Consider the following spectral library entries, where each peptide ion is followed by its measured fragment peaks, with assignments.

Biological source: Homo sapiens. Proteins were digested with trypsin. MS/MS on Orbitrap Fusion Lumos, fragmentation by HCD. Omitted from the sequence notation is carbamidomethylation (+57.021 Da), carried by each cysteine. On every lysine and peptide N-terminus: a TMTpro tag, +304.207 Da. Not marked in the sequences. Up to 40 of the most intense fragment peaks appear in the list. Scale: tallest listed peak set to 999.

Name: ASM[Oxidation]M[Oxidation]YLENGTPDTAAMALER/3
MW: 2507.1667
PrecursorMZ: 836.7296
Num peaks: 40
136.076 379 Imm-Y
149.499 116
149.509 186
149.514 174
149.519 303
149.524 331
149.529 314
149.534 802
149.540 869
149.545 390
149.550 322
149.555 341
149.560 189
149.565 204
149.575 104
149.580 100
149.590 106
175.119 141 y1
178.405 442
296.658 291
370.176 114
376.252 128 b1
379.181 469
414.716 112
446.715 133
610.320 393 b3
619.323 115 y5
690.359 125 y6
693.356 137 b4-CH4SO
757.355 439 b4
761.397 123 y7
856.421 105 b5-CH4SO
862.445 377 y8
920.418 286 b5
977.472 127 y9
1033.503 101 b6
1074.525 999 y10
1232.595 140 y12
1346.638 101 y13
1347.641 106 y13 iso1
How sure: 99%

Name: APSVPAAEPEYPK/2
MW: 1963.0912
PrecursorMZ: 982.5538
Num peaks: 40
175.119 60
178.403 143
178.410 482
230.170 106
304.161 49
305.214 151 tag ion
348.257 173 a1
369.177 151 internal PAAE
376.252 884 b1
388.288 48
390.304 43
418.299 87
451.320 98 y1
504.241 116
542.326 46 b3-H2O
548.373 999 y2
560.337 277 b3
595.272 49 internal PAAEPE
619.268 78
631.410 265 a4
641.395 116 b4-H2O
652.330 46
659.405 668 b4
711.437 257 y3
758.336 76
827.496 85 b6
898.532 85 b7
937.533 899 y5
950.477 90
973.506 189
1027.576 284 b8
1041.490 42
1048.564 66 y6-H2O
1066.575 70 y6
1137.613 91 y7
1253.672 82 b10
1305.703 501 y9
1416.735 79 b11
1588.858 116 y12
1785.866 47
How sure: 99%